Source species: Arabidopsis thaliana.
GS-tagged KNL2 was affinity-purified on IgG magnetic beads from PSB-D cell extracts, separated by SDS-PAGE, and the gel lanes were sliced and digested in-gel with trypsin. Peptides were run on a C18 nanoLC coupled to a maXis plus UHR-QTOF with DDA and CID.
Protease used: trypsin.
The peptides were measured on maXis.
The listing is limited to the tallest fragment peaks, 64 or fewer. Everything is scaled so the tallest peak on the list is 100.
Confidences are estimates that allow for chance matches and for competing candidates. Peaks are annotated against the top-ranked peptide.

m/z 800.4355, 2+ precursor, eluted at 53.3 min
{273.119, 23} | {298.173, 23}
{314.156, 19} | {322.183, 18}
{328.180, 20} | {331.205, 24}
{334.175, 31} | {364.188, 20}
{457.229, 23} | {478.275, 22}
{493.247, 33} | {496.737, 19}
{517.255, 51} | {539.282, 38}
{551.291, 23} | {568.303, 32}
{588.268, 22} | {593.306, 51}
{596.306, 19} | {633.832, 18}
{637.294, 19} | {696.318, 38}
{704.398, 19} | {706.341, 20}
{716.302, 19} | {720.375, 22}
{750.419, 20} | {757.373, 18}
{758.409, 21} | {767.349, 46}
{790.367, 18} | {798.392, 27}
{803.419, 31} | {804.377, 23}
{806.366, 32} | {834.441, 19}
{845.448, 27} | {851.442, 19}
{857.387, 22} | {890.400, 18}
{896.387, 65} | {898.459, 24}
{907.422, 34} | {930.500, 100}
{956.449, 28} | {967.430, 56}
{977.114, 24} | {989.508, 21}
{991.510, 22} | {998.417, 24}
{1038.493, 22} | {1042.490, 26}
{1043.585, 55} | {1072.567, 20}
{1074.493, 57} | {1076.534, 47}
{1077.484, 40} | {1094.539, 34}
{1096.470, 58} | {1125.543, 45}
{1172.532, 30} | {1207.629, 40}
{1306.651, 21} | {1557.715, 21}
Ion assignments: [(331.21, "y3+ +VGR"), (930.50, "y9+"), (1043.59, "y10+ +I"), (539.28, "b5-H2O+")]
Call: ETINVIDIGSQVVGR
Certainty: low, 60%